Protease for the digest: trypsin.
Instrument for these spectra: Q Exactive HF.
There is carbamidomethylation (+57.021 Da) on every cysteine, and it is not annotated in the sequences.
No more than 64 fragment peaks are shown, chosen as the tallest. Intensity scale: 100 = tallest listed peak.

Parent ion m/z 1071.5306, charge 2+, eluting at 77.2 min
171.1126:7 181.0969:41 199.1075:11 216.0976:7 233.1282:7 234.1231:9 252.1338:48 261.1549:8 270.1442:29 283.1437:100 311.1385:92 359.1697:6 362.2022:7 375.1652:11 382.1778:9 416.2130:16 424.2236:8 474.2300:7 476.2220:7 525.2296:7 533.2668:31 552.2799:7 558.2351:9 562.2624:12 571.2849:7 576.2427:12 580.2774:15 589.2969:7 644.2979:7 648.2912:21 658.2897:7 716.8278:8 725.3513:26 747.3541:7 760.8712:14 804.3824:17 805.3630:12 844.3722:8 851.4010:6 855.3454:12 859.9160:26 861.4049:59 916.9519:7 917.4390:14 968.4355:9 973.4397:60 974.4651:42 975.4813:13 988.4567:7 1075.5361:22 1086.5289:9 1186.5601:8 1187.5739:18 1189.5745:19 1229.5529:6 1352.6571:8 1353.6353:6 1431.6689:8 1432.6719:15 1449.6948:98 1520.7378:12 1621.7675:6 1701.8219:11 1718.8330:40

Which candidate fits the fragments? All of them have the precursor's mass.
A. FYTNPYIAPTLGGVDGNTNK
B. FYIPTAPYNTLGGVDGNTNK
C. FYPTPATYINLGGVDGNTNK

Answer: B

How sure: 0.99
Peak annotations:
261.1549	y2
362.2022	y3
533.2668	y5
648.2912	y6
747.3541	y7
804.3824	y8
861.4049	y9
1075.5361	y11
1189.5745	y12
1449.6948	y14
725.3513	y14(2+)
1520.7378	y15
760.8712	y15(2+)
1621.7675	y16
1718.8330	y17
859.9160	y17(2+)
311.1385	b2
424.2236	b3
844.3722	y9-NH3
1431.6689	y14-H2O
1432.6719	y14-NH3
1701.8219	y17-NH3
851.4010	y17-NH3(2+)
283.1437	a2
171.1126	internal-LG
181.0969	internal-PT-H2O
199.1075	internal-PT
216.0976	internal-NT
252.1338	internal-PTA-H2O
270.1442	internal-PTA
375.1652	internal-PYN
589.2969	internal-PYNTL
644.2979	internal-PTAPYN